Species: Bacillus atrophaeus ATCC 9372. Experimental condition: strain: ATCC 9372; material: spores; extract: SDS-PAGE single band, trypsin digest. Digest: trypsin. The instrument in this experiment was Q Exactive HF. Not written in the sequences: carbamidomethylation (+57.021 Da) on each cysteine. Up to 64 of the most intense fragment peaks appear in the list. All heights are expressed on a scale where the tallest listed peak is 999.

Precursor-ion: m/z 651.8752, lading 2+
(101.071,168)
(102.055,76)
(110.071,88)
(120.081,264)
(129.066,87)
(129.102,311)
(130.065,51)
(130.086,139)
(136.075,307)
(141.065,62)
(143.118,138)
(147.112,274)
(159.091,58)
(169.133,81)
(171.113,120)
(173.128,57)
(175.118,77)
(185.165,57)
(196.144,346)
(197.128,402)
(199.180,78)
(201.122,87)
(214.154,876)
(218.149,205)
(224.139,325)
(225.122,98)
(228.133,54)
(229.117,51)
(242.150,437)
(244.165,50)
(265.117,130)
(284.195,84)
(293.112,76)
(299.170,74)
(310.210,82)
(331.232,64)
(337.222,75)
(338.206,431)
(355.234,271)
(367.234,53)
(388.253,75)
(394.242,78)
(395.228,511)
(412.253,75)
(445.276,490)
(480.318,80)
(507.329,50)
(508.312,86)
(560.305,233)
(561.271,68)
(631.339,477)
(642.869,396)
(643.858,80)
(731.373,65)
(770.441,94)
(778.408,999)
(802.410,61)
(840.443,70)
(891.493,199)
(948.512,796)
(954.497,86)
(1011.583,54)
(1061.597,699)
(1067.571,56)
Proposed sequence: QLLGLFADGGLAK 99%
PTMs: none
Elemental formula: C60H99N15O17
Calculated monoisotopic mass: 1301.7343 Da
Error: +1.2 ppm
Explained intensity: 77%
Bond coverage: 11 of 12
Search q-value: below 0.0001
Organism: Bacillus atrophaeus
Order not shown by the fragments: Q1-L2
Assigned peaks: y1 147.112; y2 218.149; y3 331.232; y4 388.253; y5 445.276; y6 560.305; y7 631.339; y8 778.408; y9 891.493; y10 948.512; y11 1061.597; b2 242.150; b3 355.234; b4 412.253; y1-H2O 129.102; y1-NH3 130.086; y2-NH3 201.122; b2-H2O 224.139; b2-NH3 225.122; b3-H2O 337.222; b3-NH3 338.206; b4-H2O 394.242; b4-NH3 395.228; b5-H2O 507.329; b5-NH3 508.312; b10-H2O 954.497; a1 101.071; a2 214.154; precursor-H2O^2+ 642.869; internal LG-CO 143.118; internal LG 171.113; internal GGL 228.133; internal LLG 284.195; internal GGLA 299.170; imm F 120.081